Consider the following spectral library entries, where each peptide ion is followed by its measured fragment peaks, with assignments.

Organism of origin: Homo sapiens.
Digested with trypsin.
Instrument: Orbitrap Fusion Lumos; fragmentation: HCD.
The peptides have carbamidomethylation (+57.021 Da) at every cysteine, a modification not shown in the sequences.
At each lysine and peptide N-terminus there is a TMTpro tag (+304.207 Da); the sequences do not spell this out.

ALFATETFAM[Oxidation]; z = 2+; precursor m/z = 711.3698
120.081	27	F immonium
149.544	999	?
149.801	13	?
166.053	46	y1
173.092	18	y2-64
178.410	66	?
237.090	48	y2
314.136	14	?
376.252	13	b1
395.743	15	?
489.336	25	b2
501.782	11	?
636.404	37	b3
707.441	41	b4
790.477	14	b5-18
808.487	19	b5
937.530	21	b6
1020.566	29	b7-18
1038.577	15	b7
Confidence: confident

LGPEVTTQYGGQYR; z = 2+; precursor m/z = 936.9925
175.119	53	y1
178.407	999	?
178.413	124	?
199.787	36	?
230.170	66	?
305.214	90	whole tag
390.304	130	a1
406.262	32	?
418.298	283	b1
451.321	61	?
475.320	119	b2
505.331	109	?
598.388	34	?
701.415	93	b4
743.347	52	y6
800.485	81	b5
871.407	39	y7
901.531	43	b6
905.525	35	?
914.976	35	?
927.987	39	p-18^2
929.759	38	?
972.452	81	y8
1073.499	120	y9
1130.630	44	b8
1172.567	115	y10
1398.662	211	y12
1455.683	459	y13
1568.766	63	?
1641.802	41	?
1643.812	83	?
1694.811	51	?
1697.835	33	?
1699.841	39	?
1701.831	41	?
1710.839	107	?
1711.839	347	?
1715.848	314	?
1717.856	427	?
1822.274	101	?
Confidence: confident

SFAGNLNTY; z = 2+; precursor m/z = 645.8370
149.479	77	?
149.488	86	?
149.494	100	?
149.498	88	?
149.504	130	?
149.508	81	?
149.513	183	?
149.518	198	?
149.523	289	?
149.528	384	?
149.533	292	?
149.538	755	?
149.544	999	?
149.550	537	?
149.554	315	?
149.560	401	?
149.565	230	?
149.570	224	?
149.575	135	?
149.579	105	?
149.584	130	?
149.589	83	?
149.594	121	?
149.604	83	?
178.409	535	?
182.081	119	y1
216.098	113	?
283.129	181	y2
334.140	97	?
379.161	122	y3-18
380.145	86	y3-17
392.247	119	b1
539.315	236	b2
610.353	305	b3
667.374	309	b4
753.422	128	a5
781.417	959	b5
866.506	84	a6
894.501	215	b6
1008.543	121	b7
Confidence: confident